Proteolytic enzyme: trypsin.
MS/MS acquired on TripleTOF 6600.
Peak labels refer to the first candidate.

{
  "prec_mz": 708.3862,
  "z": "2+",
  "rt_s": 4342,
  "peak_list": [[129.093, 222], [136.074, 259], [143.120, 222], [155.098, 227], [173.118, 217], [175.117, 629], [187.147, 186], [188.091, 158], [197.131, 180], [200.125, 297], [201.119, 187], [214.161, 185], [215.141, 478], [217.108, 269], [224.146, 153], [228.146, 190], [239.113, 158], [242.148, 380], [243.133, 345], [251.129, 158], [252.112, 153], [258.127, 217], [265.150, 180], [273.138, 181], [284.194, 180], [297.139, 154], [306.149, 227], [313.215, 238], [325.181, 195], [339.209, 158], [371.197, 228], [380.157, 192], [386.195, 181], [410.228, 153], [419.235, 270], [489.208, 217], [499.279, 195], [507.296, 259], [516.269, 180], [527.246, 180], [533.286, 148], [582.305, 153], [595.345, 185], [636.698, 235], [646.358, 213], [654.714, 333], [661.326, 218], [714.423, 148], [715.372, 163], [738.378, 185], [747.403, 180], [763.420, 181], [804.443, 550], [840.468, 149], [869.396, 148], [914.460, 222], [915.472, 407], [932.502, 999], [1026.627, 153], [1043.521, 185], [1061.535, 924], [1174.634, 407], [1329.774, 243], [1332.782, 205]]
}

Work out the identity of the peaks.
m/z 175.117: y1
m/z 242.148: b3
m/z 284.194: internal GIL
m/z 419.235: y3
m/z 516.269: y4-NH3
m/z 533.286: y4
m/z 646.358: y5
m/z 747.403: y6
m/z 804.443: y7
m/z 915.472: y8-NH3
m/z 932.502: y8
m/z 1043.521: y9-H2O
m/z 1061.535: y9
m/z 1174.634: y10

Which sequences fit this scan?
AGILEQGTLNLMR
Estimated confidence: firm, 99%

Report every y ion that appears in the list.
y1, y3, y4, y5, y6, y7, y8, y9 and y10.

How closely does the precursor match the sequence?
Calculated m/z: 708.3874; error: -1.7 ppm.

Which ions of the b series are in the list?
b3.